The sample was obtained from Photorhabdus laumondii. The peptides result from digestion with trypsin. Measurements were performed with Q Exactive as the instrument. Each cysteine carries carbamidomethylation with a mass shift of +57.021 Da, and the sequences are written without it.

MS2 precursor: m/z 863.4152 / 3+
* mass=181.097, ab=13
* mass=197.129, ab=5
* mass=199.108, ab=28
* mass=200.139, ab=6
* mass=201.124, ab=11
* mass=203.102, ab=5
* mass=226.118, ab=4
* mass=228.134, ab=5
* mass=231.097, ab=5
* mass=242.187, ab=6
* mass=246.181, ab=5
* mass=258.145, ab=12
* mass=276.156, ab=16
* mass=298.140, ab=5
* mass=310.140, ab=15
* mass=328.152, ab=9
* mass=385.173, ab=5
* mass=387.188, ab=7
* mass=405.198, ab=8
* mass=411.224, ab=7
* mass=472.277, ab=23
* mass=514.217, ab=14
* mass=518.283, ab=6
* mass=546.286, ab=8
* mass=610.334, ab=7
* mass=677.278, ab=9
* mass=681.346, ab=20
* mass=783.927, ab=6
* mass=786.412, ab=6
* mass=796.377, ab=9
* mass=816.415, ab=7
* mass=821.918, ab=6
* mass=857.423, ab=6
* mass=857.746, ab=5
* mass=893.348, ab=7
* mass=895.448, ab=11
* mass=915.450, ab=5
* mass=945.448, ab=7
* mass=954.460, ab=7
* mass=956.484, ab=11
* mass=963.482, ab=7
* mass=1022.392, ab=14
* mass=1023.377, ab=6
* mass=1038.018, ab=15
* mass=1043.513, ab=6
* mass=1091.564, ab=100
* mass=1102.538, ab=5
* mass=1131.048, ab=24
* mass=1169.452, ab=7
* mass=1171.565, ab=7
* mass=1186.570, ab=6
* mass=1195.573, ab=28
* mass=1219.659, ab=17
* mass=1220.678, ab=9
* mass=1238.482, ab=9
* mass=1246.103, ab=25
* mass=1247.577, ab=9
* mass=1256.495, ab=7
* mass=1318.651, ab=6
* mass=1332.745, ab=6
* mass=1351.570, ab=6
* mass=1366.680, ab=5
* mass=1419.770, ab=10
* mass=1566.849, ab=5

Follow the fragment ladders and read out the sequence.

Neutral precursor mass: 2587.224 Da, from m/z 863.4152 at charge 3+.

y series, C-terminal end first, starting from the mass of water plus a proton (19.018):
y2 276.156: +257.138 = tentatively E + K, or R + T, order unknown
y3 405.198: +129.042 = E
y4 518.283: +113.085 = L/I
y5 681.346: +163.063 = Y
y6 796.377: +115.031 = D
y7 895.448: +99.071 = V
y9 1091.564: +196.116 = tentatively P + V, order unknown
y10 1219.659: +128.095 = K
y11 1332.745: +113.086 = L/I
y12 1419.770: +87.025 = S
y13 1566.849: +147.079 = F
Interval from the last y ion to the full peptide (MH+): 1021.38 = an unassigned stretch

b series, read from the N-terminus, starting from a proton (1.007):
b2 199.108: +198.101 = tentatively P + T, order unknown
b3 328.152: +129.044 = E
b4 385.173: +57.021 = G
b5 514.217: +129.044 = E
b6 677.278: +163.061 = Y
b8 893.348: +216.070 = tentatively D + T, or E + S, order unknown
b9 1022.392: +129.044 = E
b10 1169.452: +147.060 = F
b11 1256.495: +87.043 = S

The steps fix <198.101>EGEY<216.070>EFSLK<196.116>VDYLE<257.138>, where a mass stands for residues that they leave open. Mass does not tell L from I, so L stands for either.

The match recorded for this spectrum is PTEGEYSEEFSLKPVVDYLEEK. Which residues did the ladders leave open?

PT accounts for the 198.101 gap (calc. 198.100).
SE accounts for the 216.070 gap (calc. 216.075).
PV accounts for the 196.116 gap (calc. 196.121).
EK accounts for the 257.138 gap (calc. 257.138).
Peptide mass: 2587.222 Da (calculated).

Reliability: 99%
Peak assignments: b2-H2O at 181.097 | int. PV at 197.129 | b2 at 199.108 | int. SL at 201.124 | y3 2+ at 203.102 | int. TE at 231.097 | int. LK at 242.187 | y2-H2O at 258.145 | y2 at 276.156 | b3-H2O at 310.140 | b3 at 328.152 | b4 at 385.173 | y3-H2O at 387.188 | y3 at 405.198 | int. PVVD at 411.224 | b5 at 514.217 | y4 at 518.283 | y9 2+ at 546.286 | y10 2+ at 610.334 | b6 at 677.278 | y5 at 681.346 | y13 2+ at 783.927 | y6 at 796.377 | precursor-H2O 3+ at 857.423 | precursor-NH3 3+ at 857.746 | b8 at 893.348 | y7 at 895.448 | b17-H2O 2+ at 945.448 | b17 2+ at 954.460 | y16 2+ at 956.484 | b9 at 1022.392 | y17 2+ at 1038.018 | y9 at 1091.564 | y18 2+ at 1102.538 | y19 2+ at 1131.048 | b10 at 1169.452 | y20-H2O 2+ at 1186.570 | y20 2+ at 1195.573 | y10 at 1219.659 | y10 isotope at 1220.678 | b11-H2O at 1238.482 | y21 2+ at 1246.103 | b11 at 1256.495 | y11 at 1332.745 | b12-H2O at 1351.570 | y12 at 1419.770 | y13 at 1566.849